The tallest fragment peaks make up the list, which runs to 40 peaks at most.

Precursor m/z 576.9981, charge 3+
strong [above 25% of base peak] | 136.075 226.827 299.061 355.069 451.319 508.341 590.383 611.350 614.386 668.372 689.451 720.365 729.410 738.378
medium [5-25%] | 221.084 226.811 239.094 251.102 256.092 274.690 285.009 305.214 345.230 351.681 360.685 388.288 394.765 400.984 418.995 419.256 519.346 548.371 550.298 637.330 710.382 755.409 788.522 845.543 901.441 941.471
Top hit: [+304.2071]-TLAVVGESGCGK[+304.2071] (almost certain)
Modified residues: a TMTpro tag on the N-terminus and a TMTpro tag on K12
Matched intensity: 48%
Bond coverage: 10 of 11
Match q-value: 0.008
Measured neutral mass: 1727.972 Da
Order taken from the database: T1-L2
Matched peaks: intact tag 305.214, y1 451.319, y2 508.341, b2 519.346, b3 590.383, y3 611.350, y4 668.372, b4 689.451, y5-NH3 738.378, y5 755.409, b5 788.522, b6 845.543, y7 941.471

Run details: enzyme=trypsin. Instrument | Orbitrap Fusion Lumos.